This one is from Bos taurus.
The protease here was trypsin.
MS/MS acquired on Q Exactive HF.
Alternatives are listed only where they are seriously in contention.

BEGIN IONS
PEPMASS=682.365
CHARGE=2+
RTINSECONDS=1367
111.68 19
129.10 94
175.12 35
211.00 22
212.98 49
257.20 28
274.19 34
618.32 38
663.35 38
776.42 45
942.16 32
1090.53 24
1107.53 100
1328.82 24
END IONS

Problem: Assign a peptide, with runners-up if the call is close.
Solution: KKSEDLPYEVR [confident, 99%]

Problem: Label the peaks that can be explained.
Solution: {"175.12": "y1+", "257.20": "b2+", "274.19": "y2+", "618.32": "y10++", "663.35": "y5+", "776.42": "y6+", "1107.53": "y9+"}

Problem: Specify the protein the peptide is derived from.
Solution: Aspartoacylase (ASPA, P46446), residues 81 to 91.

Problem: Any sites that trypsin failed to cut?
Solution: 2 missed, following K1 and K2.

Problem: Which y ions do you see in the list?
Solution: y1, y2, y5, y6, y9 and y10.

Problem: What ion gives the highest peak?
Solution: m/z 1107.53, ion y9+, the last 9 residues (SEDLPYEVR), charge 1+.